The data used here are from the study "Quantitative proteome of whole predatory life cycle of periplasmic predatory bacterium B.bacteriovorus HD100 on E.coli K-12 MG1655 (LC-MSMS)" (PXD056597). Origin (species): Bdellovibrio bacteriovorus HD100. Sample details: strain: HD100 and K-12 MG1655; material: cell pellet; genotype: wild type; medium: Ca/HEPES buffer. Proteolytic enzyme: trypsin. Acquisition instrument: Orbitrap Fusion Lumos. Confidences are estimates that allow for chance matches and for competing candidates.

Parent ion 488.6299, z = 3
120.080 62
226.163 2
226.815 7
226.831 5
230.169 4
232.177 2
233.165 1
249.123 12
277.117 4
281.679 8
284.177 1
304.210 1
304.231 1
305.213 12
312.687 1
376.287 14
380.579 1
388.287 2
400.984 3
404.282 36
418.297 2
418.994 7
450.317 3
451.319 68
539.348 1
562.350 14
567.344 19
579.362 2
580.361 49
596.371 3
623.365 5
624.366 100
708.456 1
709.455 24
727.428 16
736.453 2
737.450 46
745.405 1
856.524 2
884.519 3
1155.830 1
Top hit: (tmtpro)-VYGLFEK(tmtpro)
Assignment confidence: 99%
Error: -0.2 ppm
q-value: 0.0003
From protein: NADH-quinone oxidoreductase subunit C/D (nuoC, Q6MIR5)
Taxon: Bdellovibrio bacteriovorus
Peak identities:
120.080,imm(F)
226.163,y1++
249.123,FE-CO internal
277.117,FE internal
281.679,y2-H2O++
305.213,whole tag
376.287,a1+
404.282,b1+
451.319,y1+
539.348,a2+
562.350,y2-H2O+
567.344,b2+
580.361,y2+
596.371,a3+
624.366,b3+
709.455,a4+
727.428,y3+
737.450,b4+
856.524,a5+
884.519,b5+